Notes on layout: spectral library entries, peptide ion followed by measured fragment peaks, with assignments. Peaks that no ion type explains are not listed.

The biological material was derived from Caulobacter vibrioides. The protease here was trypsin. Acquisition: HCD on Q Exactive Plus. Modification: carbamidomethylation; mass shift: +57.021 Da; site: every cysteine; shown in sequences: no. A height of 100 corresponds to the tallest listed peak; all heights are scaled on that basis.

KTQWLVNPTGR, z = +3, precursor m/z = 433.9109
101.072 ... 4 [imm Q], 112.087 ... 5 [imm R-NH3], 158.092 ... 13 [y(1)-NH3+], 159.091 ... 18 [imm W], 175.119 ... 46 [y(1)+], 212.139 ... 5 [b(2)-H2O+], 215.624 ... 42 [y(4)++], 232.140 ... 21 [y(2)+], 272.645 ... 5 [b(4)++], 333.189 ... 27 [y(3)+]
412.229 ... 14 [y(4)-H2O+], 413.218 ... 5 [y(4)-NH3+], 416.191 ... 13 [TQW internal], 428.229 ... 11 [parent-NH3+++], 430.241 ... 100 [y(4)+], 526.273 ... 9 [b(4)-H2O+], 527.260 ... 17 [b(4)-NH3+], 544.285 ... 87 [b(4)+], 629.376 ... 16 [a(5)+], 639.366 ... 9 [b(5)-H2O+]
643.349 ... 12 [y(6)+], 657.370 ... 40 [b(5)+], 756.435 ... 11 [b(6)+]
Confidence: 99%

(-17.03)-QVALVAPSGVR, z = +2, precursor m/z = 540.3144
84.045 ... 6 [a(1)+], 86.097 ... 100 [imm L/I], 101.072 ... 7 [imm Q], 175.118 ... 3 [y(1)+], 258.150 ... 7 [y(5)++], 282.144 ... 10 [b(3)+], 367.236 ... 13 [a(4)+], 395.229 ... 16 [b(4)+], 515.293 ... 18 [y(5)+], 586.330 ... 40 [y(6)+]
685.396 ... 23 [y(7)+]
Confidence: 99%